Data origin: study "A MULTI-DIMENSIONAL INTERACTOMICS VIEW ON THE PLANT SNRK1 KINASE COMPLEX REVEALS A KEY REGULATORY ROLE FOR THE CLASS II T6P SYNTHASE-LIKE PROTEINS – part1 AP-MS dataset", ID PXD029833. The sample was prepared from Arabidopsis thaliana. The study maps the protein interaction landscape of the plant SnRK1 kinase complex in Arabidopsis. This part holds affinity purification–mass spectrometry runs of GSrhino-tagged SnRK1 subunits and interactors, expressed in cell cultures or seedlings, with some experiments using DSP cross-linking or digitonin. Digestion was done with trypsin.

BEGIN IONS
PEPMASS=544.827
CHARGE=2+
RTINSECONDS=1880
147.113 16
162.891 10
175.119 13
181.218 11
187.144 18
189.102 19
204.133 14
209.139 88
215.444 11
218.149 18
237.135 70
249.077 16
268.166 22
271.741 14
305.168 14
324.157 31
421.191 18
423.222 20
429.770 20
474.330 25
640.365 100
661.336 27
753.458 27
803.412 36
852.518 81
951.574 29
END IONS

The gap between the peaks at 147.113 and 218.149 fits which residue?
That is a gap of 71.036, so it matches alanine (A) (residue mass 71.037).

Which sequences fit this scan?
HVVLPPEVAK
Confidence: near certain, 99%
Also possible: -

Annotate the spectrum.
  147.113 y1
  209.139 a2
  218.149 y2
  237.135 b2
  324.157 int PPE
  423.222 int PPEV
  640.365 y6
  753.458 y7
  852.518 y8

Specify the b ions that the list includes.
b2.